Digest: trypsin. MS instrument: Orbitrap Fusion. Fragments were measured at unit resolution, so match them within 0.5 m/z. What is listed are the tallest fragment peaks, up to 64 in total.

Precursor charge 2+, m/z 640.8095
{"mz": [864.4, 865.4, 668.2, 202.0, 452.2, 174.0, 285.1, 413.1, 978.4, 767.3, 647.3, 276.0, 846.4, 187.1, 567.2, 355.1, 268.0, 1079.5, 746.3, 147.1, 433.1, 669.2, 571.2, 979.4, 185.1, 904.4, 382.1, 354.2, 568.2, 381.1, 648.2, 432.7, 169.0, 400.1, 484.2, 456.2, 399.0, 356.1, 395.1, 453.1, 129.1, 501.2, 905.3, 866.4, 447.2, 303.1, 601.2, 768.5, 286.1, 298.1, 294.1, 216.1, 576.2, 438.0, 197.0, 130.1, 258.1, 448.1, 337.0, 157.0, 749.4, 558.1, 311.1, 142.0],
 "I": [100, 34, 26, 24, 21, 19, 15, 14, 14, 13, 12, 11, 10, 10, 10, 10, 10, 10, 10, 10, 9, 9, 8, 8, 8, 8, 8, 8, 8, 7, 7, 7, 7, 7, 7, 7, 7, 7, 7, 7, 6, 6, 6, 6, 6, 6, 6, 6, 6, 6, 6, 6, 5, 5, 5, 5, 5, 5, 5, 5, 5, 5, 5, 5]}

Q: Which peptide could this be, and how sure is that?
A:
- SNTNPVTDASFK: confident

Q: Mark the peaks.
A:
864.4	y8
865.4	y8 isotope
668.2	y6
202.0	b2
452.2	y4
174.0	a2
285.1	b3-H2O
978.4	y9
767.3	y7
276.0	y2-H2O
846.4	y8-H2O
567.2	y5
1079.5	y10
147.1	y1
669.2	y6 isotope
979.4	y9 isotope
185.1	b2-NH3
381.1	y3
432.7	y8 2+
400.1	b4-NH3
399.0	b4-H2O
453.1	y4 isotope
129.1	y1-H2O
303.1	b3
768.5	y7 isotope
294.1	y2
749.4	y7-H2O